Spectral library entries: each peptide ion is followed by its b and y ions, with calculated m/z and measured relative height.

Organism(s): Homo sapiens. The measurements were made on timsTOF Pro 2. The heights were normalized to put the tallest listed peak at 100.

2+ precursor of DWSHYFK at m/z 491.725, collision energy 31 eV
294.181 9 y2
302.114 5 b2
389.146 3 b3
457.245 11 y3
526.204 6 b4
594.303 18 y4
681.336 100 y5
689.268 12 b5
836.336 4 b6
867.415 4 y6

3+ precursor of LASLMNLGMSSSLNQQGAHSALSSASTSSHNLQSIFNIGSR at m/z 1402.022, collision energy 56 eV
630.328 52 b6
743.412 52 b7
806.452 62 y7
1018.506 67 b10
1021.543 58 y9
1201.096 88 y23^2
1393.184 100 y27^2

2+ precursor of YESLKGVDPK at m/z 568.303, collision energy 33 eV
244.166 93 y2
293.113 82 b2
359.193 66 y3
621.324 63 b5
643.377 84 y6
678.346 52 b6
777.414 69 b7
843.493 37 y8
892.441 100 b8
972.536 41 y9

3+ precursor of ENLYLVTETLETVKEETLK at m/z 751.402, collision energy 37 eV
244.093 35 b2
357.177 48 b3
520.240 22 b4
595.337 46 y10^2
619.330 24 y5
633.324 23 b5
645.861 34 y11^2
710.383 56 y12^2
747.425 19 y6
760.906 77 y13^2
810.441 100 y14^2
846.493 19 y7
866.983 76 y15^2
947.541 27 y8
948.514 23 y16^2
1005.056 26 y17^2
1076.583 20 y9
1189.667 18 y10
1520.805 15 y13

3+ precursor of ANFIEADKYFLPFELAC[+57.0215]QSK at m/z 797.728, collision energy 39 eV
333.156 25 b3
362.203 17 y3
445.224 17 b8^2
446.240 21 b4
522.234 38 y4
526.756 17 b9^2
540.263 100 y9^2
575.282 34 b5
593.271 83 y5
596.805 42 y10^2
600.290 15 b10^2
646.320 16 b6
656.832 24 b11^2
670.339 18 y11^2
705.359 27 b12^2
706.355 34 y6
761.346 15 b7
815.919 17 y13^2
835.398 28 y7
843.414 24 b14^2
873.432 18 y14^2
889.441 29 b8
899.956 13 b15^2
908.951 19 y15^2
935.475 20 b16^2
973.472 31 y16^2
982.466 45 y8
1015.490 12 b17^2
1030.014 16 y17^2
1052.505 35 b9
1079.519 54 y9
1079.519 47 b18^2
1103.548 27 y18^2
1123.035 11 b19^2
1192.603 13 y10
1199.573 59 b10
1312.657 17 b11
1339.672 11 y11
1502.735 9 y12
1556.778 17 b13

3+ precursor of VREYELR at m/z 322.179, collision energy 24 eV
256.177 100 b2
288.203 59 y2
385.219 61 b3
417.246 63 y3
433.230 91 y6^2
548.283 57 b4
580.309 62 y4
709.352 38 y5

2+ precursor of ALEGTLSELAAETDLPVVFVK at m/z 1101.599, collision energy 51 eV
246.181 58 y2
314.171 92 b3
393.250 48 y3
472.240 63 b5
492.318 48 y4
585.324 100 b6
672.356 62 b7
688.439 36 y6
801.399 25 b8
801.523 60 y7
914.483 55 b9
916.550 43 y8
985.520 35 b10
1017.598 49 y9
1056.557 49 b11
1146.641 24 y10
1185.600 43 b12
1217.678 25 y11
1286.647 25 b13
1288.715 37 y12
1401.674 36 b14
1401.799 20 y13

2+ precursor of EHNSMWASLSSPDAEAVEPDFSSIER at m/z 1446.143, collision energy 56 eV
599.224 100 b5
856.341 66 b7
950.458 76 y8
1079.500 36 y9
1143.489 27 b10
1178.569 70 y10

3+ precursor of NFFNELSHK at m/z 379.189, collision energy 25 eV
262.119 64 b2
284.172 69 y2
364.190 80 y6^2
371.204 80 y3
409.187 45 b3
437.725 64 y7^2
484.288 56 y4
523.230 64 b4
613.330 100 y5
727.373 74 y6
874.442 52 y7

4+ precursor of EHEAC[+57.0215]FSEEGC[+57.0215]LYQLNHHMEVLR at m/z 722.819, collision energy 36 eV
387.271 46 y3
387.647 52 b6^2
396.151 55 b3
461.240 51 y7^2
467.188 47 b4
516.314 22 y4
560.206 36 b9^2
574.803 56 y9^2
627.219 53 b5
638.833 39 y10^2
647.354 33 y5
720.364 99 y11^2
774.288 40 b6
776.906 87 y12^2
784.413 38 y6
856.922 48 y13^2
861.320 87 b7
885.432 100 y14^2
921.472 38 y7
949.954 52 y15^2
990.362 75 b8
1014.475 52 y16^2
1035.515 45 y8
1057.991 35 y17^2
1119.405 43 b9
1131.525 12 y18^2
1148.599 20 y9
1176.426 30 b10
1336.457 19 b11